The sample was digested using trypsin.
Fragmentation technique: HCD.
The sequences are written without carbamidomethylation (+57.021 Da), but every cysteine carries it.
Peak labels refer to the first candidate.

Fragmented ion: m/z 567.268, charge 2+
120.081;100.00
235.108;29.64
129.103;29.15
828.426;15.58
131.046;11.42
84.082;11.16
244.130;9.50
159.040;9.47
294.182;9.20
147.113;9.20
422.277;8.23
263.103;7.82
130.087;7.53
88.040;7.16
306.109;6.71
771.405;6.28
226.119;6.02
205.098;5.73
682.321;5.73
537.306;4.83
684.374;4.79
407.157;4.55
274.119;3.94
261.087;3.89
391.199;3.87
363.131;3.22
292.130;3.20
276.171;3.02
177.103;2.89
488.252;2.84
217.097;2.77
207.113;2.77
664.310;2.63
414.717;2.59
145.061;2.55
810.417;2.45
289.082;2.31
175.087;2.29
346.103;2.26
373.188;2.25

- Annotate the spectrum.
  120.081 = imm(F) | 235.108 = internal SF | 129.103 = y1-H2O | 828.426 = y7 | 131.046 = a1 | 84.082 = imm(K-NH3) | 244.130 = internal DK | 159.040 = b1 | 294.182 = y2 | 147.113 = y1 | 422.277 = y3 | 263.103 = internal FD | 130.087 = y1-NH3 | 88.040 = imm(D) | 306.109 = b2 | 771.405 = y6 | 205.098 = internal FG | 537.306 = y4 | 684.374 = y5 | 407.157 = internal GSFD | 274.119 = internal FGS-H2O | 391.199 = internal FDK | 363.131 = b3 | 292.130 = internal FGS | 276.171 = y2-H2O | 177.103 = internal FG-CO | 488.252 = y8++ | 217.097 = internal SF-H2O | 207.113 = internal SF-CO | 414.717 = y7++ | 145.061 = internal GS | 810.417 = y7-H2O

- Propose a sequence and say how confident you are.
  #1 (+43.01)-DFGSFDKFK, probability 99%

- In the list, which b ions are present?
  b1, b2 and b3.